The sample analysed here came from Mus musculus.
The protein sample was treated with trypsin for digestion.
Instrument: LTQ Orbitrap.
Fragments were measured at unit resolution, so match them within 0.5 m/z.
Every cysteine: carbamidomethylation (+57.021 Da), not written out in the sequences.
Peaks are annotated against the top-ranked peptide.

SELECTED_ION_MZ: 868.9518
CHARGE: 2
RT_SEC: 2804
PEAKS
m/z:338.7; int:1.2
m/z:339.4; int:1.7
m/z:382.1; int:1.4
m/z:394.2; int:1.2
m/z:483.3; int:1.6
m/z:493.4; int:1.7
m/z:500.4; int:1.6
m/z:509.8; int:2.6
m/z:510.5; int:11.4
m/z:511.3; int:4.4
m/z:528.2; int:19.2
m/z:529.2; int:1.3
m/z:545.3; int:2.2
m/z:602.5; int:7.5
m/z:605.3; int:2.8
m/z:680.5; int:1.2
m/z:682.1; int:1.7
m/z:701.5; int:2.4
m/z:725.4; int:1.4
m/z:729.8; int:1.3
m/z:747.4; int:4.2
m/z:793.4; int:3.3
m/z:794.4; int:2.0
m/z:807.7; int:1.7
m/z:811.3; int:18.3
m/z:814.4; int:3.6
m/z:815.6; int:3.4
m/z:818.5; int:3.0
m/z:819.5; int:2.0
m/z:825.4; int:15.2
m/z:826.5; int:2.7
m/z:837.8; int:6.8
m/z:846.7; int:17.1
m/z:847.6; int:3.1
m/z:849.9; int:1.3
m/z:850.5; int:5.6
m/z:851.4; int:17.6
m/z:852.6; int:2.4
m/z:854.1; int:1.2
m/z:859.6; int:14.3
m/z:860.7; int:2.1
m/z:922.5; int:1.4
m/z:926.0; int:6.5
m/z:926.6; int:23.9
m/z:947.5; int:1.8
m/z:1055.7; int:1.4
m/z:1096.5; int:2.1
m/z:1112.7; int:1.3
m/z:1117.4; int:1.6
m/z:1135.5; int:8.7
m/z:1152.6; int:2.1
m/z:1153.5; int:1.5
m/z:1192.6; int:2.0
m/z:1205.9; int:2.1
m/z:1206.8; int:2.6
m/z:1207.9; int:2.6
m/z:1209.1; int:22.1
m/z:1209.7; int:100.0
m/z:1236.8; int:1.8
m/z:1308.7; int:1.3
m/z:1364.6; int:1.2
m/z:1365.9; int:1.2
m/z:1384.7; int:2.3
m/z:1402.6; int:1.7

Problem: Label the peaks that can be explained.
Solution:
545.3,y(5)
602.5,y(6) +G
701.5,y(7) +V
926.6,y(10) +PGA
1209.7,y(13) +PGE
605.3,y(13)^2
747.4,y(16)^2 +QGV
528.2,b(6)
811.3,b(9) +PGE
1135.5,b(13)
793.4,b(9)-H2O
1384.7,b(16)-H2O
529.2,b(6) M+1

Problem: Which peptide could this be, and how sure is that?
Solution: AGDQGVPGEPGAVGPLGPR(+6.02) [99%]

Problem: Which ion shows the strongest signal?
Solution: m/z 1209.7: y(13), the last 13 residues (PGEPGAVGPLGPR), charge 1+.

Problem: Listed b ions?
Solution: b6, b9 and b13.

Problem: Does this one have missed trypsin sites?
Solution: Zero.

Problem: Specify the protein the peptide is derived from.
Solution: Collagen alpha-2(V) chain (Col5a2, Q3U962), residues 690 to 708.